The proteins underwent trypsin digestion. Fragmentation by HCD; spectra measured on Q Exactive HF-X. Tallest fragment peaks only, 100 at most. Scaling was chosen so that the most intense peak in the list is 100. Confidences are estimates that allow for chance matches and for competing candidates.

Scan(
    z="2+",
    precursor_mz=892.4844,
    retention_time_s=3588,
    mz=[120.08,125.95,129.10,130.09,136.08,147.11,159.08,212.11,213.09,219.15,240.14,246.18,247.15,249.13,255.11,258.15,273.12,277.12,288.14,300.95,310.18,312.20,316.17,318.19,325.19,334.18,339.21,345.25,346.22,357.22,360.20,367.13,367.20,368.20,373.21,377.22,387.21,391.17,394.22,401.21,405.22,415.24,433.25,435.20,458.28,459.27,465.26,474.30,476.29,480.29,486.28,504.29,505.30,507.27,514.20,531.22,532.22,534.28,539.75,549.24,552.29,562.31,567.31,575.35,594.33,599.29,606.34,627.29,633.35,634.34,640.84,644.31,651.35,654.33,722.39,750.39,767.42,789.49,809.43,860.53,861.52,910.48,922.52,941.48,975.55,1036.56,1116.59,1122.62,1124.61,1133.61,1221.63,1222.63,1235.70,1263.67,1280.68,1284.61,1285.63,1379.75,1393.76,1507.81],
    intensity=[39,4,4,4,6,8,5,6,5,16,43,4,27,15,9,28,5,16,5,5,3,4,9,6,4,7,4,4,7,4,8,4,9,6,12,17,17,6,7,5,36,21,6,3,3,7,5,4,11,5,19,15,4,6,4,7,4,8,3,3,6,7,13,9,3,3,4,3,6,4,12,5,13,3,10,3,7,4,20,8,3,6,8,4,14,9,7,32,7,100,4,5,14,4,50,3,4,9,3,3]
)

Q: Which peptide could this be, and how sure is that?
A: {"ASVFVFPNLSAGNIGYK": "99%"}

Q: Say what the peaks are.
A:
120.08  imm(F)
129.10  y1-H2O
130.09  y1-NH3
136.08  imm(Y)
147.11  y1
159.08  b2
212.11  internal PN
219.15  internal VF-CO
240.14  b3-H2O
247.15  internal VF
258.15  b3
310.18  y2
316.17  internal SVF-H2O
325.19  internal PNL
334.18  internal SVF
346.22  internal VFV
367.20  y3
377.22  a4
387.21  b4-H2O
394.22  internal FVF
405.22  b4
433.25  internal SVFV
476.29  a5
480.29  y4
486.28  b5-H2O
504.29  b5
567.31  y11(2+)
594.33  y5
633.35  b6-H2O
640.84  y12(2+)
651.35  b6
722.39  y7
809.43  y8
922.52  y9
975.55  b9
1036.56  y10
1116.59  b11-NH3
1133.61  b11
1280.68  y12
1379.75  y13

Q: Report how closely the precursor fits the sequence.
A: We calculate m/z 892.4725, so the error is +13.3 ppm.